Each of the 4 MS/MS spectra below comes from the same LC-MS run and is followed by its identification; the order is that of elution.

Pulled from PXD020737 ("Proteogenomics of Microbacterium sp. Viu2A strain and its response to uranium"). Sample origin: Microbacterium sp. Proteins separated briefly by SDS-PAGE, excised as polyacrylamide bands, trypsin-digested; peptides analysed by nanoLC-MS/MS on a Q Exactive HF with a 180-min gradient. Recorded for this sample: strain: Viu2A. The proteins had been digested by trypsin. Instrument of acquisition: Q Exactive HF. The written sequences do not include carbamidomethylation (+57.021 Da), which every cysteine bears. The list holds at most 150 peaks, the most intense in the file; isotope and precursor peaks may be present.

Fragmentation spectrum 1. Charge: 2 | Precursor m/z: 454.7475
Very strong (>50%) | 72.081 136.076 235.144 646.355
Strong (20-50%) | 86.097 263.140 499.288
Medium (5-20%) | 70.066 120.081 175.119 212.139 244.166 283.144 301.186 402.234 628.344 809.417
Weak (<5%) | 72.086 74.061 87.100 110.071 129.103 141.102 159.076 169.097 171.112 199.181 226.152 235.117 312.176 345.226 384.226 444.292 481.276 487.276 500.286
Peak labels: [(244.166, "y2"), (301.186, "y3"), (402.234, "y4"), (499.288, "y5"), (646.355, "y6"), (809.417, "y7"), (263.140, "b2"), (129.103, "y1-H2O"), (226.152, "y2-H2O"), (384.226, "y4-H2O"), (481.276, "y5-H2O"), (628.344, "y6-H2O"), (235.144, "a2"), (159.076, "internal-TG"), (70.066, "Imm-P"), (72.081, "Imm-V"), (74.061, "Imm-T"), (120.081, "Imm-F"), (136.076, "Imm-Y"), (500.286, "y5 13C")]
Leading candidate: VYFPTGPK
Confidence: secure
Neutral mass: 907.480 Da

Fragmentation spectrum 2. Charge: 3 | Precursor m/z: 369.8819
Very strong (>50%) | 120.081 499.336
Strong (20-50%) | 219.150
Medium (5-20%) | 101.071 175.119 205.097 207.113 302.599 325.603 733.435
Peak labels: [(175.119, "y1"), (499.336, "y4"), (733.435, "y6"), (219.150, "a2"), (205.097, "internal-FG"), (120.081, "Imm-F")]
Leading candidate: VFGASFPVKR
Confidence: probable
Neutral mass: 1106.624 Da

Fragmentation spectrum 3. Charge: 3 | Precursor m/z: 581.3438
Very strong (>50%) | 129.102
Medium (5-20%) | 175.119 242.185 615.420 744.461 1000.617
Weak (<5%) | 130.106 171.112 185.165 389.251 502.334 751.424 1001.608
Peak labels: [(175.119, "y1"), (389.251, "y3"), (502.334, "y4"), (615.420, "y5"), (744.461, "y6"), (1000.617, "y9"), (242.185, "b2")]
Leading candidate: LKVADNTGAKELLTIR
Confidence: probable
Neutral mass: 1741.010 Da

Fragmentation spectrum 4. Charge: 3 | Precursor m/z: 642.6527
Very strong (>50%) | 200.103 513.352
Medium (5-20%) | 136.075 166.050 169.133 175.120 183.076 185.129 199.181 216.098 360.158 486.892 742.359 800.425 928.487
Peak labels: [(175.120, "y1"), (513.352, "y4"), (800.425, "y7"), (928.487, "y8"), (200.103, "b2"), (183.076, "b2-NH3"), (360.158, "internal-IMD"), (136.075, "Imm-Y")]
Leading candidate: AQIIMDYYQGDDPLKR
Confidence: probable
Protein: Class 1b ribonucleoside-diphosphate reductase subunit beta (nrdF, A0ACD4B3N1); Residues: 141-156; Neutral mass: 1924.936 Da